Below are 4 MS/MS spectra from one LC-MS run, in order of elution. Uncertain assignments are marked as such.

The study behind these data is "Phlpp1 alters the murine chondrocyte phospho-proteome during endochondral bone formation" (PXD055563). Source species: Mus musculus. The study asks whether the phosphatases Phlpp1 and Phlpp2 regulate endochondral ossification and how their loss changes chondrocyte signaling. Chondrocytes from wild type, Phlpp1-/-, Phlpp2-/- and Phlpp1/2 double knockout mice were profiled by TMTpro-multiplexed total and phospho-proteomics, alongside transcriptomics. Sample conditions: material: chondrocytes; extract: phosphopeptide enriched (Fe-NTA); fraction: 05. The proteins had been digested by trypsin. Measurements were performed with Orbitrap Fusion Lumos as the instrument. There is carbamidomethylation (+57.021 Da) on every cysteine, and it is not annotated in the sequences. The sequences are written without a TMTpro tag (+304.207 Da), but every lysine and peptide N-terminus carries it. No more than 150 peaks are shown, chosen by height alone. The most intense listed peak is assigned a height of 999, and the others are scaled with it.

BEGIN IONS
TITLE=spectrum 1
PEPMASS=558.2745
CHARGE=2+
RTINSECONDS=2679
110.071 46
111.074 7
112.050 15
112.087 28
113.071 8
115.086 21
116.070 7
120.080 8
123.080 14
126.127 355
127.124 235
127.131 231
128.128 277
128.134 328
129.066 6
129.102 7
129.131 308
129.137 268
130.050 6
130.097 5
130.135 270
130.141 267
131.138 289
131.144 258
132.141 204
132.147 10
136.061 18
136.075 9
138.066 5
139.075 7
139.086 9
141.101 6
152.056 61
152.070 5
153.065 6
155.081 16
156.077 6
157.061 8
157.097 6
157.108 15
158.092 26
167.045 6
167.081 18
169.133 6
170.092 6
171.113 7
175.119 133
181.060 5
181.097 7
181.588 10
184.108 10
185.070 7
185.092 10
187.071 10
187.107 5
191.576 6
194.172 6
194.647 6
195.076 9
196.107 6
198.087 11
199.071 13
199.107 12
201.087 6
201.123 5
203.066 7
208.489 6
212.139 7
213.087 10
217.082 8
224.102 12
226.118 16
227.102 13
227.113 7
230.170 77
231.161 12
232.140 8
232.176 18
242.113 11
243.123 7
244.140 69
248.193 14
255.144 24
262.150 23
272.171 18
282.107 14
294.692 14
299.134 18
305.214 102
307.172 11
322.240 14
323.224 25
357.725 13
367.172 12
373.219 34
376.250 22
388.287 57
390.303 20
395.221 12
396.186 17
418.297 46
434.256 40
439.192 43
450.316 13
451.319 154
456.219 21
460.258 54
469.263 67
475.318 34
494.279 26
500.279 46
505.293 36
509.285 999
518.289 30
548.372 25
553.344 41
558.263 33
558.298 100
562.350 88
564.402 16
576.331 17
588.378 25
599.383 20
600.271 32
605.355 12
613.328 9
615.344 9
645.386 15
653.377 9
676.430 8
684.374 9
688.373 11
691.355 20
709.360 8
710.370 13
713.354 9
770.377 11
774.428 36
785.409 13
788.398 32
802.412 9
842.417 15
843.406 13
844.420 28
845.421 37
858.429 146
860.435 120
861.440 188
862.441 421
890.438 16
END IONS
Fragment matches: none made
Peptide matches: unknown

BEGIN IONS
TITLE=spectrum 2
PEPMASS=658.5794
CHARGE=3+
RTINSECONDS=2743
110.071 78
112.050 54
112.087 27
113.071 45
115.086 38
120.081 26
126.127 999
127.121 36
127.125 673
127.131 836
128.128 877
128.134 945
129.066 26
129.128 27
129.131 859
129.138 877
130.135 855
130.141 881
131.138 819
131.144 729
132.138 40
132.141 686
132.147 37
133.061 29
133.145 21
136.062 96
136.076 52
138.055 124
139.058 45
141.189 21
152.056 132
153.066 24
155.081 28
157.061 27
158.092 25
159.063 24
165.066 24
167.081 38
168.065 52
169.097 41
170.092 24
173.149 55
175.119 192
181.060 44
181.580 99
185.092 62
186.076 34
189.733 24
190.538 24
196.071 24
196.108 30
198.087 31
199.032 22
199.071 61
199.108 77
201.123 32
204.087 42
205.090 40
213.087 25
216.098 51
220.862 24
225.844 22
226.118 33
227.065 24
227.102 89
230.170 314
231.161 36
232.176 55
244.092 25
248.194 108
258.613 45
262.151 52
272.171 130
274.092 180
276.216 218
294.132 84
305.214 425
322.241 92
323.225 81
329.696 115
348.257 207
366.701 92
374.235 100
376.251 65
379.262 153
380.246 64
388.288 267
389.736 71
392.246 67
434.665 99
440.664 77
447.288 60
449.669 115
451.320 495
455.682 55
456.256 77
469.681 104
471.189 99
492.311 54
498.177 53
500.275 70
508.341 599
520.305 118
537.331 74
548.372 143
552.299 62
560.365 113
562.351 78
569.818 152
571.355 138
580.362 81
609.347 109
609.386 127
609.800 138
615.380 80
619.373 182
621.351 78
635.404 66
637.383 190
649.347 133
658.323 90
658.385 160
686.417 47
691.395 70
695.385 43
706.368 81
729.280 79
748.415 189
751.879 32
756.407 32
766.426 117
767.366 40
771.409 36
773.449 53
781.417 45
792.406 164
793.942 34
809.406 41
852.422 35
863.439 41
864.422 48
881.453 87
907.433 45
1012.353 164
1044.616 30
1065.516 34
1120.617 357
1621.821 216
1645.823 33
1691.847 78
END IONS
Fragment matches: none made
Peptide matches: not identified

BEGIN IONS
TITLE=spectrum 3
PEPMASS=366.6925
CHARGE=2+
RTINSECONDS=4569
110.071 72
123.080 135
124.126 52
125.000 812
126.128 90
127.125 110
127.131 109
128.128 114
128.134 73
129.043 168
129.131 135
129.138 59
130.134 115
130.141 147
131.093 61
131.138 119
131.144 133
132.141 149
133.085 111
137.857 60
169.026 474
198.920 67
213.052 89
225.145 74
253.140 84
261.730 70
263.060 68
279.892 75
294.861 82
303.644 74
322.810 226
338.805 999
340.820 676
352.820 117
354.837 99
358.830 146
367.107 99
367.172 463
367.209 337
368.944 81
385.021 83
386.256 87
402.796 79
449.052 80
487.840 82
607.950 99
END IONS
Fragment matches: none made
Peptide matches: no confident match

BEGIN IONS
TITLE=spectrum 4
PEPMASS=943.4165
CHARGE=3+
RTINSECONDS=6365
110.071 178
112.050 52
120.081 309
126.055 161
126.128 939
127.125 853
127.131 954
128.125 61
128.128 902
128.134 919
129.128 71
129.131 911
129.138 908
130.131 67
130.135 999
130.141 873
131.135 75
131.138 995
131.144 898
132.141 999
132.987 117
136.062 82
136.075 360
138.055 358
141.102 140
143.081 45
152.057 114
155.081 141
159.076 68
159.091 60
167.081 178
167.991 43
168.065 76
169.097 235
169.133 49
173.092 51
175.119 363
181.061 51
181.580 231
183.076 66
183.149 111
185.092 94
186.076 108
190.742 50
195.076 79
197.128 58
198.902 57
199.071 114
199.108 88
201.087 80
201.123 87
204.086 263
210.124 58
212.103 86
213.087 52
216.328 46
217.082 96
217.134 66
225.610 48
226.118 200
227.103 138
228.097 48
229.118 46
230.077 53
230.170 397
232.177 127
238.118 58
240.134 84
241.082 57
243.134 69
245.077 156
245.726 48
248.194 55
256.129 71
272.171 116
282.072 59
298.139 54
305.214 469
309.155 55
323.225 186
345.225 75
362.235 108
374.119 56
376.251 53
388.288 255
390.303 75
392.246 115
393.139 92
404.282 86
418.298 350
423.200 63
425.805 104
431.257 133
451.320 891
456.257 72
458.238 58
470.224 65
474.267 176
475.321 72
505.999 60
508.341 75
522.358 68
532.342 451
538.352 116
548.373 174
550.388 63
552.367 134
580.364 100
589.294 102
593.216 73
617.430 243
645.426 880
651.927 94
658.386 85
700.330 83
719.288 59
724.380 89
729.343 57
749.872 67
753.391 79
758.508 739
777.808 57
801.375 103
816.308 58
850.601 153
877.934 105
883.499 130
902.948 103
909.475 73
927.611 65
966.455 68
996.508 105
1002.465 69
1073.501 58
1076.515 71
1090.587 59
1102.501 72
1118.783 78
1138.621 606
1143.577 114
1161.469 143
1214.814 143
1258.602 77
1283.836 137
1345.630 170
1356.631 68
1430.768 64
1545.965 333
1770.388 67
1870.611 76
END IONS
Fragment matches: none made
Peptide matches: no reliable match